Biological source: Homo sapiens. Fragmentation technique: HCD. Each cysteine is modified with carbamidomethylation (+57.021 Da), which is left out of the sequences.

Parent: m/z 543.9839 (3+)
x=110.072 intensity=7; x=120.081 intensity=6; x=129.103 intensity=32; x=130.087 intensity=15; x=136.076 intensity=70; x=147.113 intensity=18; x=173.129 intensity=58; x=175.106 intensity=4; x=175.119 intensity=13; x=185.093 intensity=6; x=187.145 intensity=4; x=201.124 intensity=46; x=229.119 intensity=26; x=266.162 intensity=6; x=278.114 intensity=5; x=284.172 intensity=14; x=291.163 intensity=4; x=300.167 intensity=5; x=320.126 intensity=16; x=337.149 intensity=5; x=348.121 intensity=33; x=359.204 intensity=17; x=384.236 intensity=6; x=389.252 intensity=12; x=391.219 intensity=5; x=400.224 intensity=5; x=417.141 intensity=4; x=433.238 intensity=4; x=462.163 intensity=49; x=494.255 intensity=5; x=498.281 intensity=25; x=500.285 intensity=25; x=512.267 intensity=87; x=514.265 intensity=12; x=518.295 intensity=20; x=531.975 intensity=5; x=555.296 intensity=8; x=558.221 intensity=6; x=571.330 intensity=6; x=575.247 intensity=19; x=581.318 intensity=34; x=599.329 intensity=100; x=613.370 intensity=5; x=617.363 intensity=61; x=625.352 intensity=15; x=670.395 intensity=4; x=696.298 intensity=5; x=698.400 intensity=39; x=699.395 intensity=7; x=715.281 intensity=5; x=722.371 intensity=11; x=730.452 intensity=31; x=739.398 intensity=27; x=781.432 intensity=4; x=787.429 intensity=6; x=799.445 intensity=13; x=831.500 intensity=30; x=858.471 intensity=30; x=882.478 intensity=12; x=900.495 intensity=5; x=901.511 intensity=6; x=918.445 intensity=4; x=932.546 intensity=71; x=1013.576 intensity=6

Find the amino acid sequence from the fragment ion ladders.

The precursor m/z of 543.9839 at charge 3+ translates to a neutral mass of 1628.930 Da.

Reading from the C-terminal end, the y series starts at water plus a proton (19.018):
y1 147.113: +128.095 = K
y3 389.252: +242.139 = perhaps E + L/I, or K + N (order unknown)
y4 518.295: +129.043 = E
y5 617.363: +99.068 = V
y6 730.452: +113.089 = L/I
y7 831.500: +101.048 = T
y8 932.546: +101.046 = T
Step from the final y ion to the whole peptide (MH+): 697.39 = residues not identified by this step

With a proton (1.007) as the starting point, the b ladder from the N-terminus reads:
b ion 384.236: +383.229 = residues not identified by this step
b ion 498.281: +114.045 = N
b ion 599.329: +101.048 = T
b ion 698.400: +99.071 = V
b ion 799.445: +101.045 = T
b ion 900.495: +101.050 = T
b ion 1013.576: +113.081 = L/I

What the steps support is [383.229 Da]NTVTTLVE[242.139 Da]K; they leave the rest open. L = Leu or Ile.

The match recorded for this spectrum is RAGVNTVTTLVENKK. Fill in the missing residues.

RAGV accounts for the 383.229 gap (calc. 383.228).
NK accounts for the 242.139 gap (calc. 242.138).
Whole peptide: calculated 1628.921 Da, measured 1628.930.

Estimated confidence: 0.99
Peak labels:
  599.329 b6+
  932.546 y8+
  617.363 y5+
  173.129 internal-TV-CO
  201.124 internal-TV
  698.400 b7+
  581.318 b6-H2O+
  129.103 y1-H2O+
  730.452 y6+
  831.500 y7+
  229.119 internal-VE
  500.285 y4-H2O+
  498.281 b5+
  518.295 y4+
  147.113 y1+
  130.087 y1-NH3+
  799.445 b8+
  389.252 y3+
  882.478 b9-H2O+
  384.236 b4+
  1013.576 b10+
  571.330 a6+
  900.495 b9+
  400.224 b8++
  300.167 b6++
  391.219 b8-H2O++
  291.163 b6-H2O++
  781.432 b8-H2O+